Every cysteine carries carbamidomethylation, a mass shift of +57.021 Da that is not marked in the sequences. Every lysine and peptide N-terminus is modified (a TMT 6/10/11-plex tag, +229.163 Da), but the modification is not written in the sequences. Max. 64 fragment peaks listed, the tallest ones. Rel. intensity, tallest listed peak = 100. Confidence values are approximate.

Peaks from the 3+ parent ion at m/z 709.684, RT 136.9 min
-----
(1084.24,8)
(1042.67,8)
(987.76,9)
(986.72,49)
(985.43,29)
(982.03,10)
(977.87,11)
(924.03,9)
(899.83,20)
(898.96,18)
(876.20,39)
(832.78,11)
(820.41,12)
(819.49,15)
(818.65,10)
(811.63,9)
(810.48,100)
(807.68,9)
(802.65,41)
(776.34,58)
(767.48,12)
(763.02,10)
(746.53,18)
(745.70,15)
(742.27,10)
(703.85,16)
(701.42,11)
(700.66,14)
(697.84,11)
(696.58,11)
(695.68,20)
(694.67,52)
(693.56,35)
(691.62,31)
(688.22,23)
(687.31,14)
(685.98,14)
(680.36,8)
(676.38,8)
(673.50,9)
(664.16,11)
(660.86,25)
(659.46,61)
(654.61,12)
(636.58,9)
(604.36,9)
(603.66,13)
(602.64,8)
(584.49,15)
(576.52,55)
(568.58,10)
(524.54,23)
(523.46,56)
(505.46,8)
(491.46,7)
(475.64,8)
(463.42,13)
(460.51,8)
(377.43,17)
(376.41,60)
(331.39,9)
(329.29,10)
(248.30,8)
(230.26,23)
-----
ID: TCGFDFSGALEDISK + a sodium ion in place of a proton (+21.982 Da) (site open) (90%)
Peak identities:
376.41	y1 +K
463.42	y2 +S
576.52	y3 +I
691.62	y4 +D
898.96	y14 2+
331.39	b1 +T
491.46	b2 +C
654.61	b10 2+
776.34	b12 2+ +ED
673.50	y4-H2O
767.48	b12-H2O 2+
703.85	precursor-H2O 3+
377.43	y1 isotope

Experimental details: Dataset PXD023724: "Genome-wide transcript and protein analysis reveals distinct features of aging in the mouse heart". Organism(s): Mus musculus. Sample conditions: strain: Diversity Outbred; material: heart; mixed in run: 10 mice of ages 6, 12 and 18 months, both sexes. The peptides result from digestion with trypsin. Instrument and fragmentation method: Orbitrap Fusion, CID. Fragment masses are of low resolution, good to about 0.5 m/z.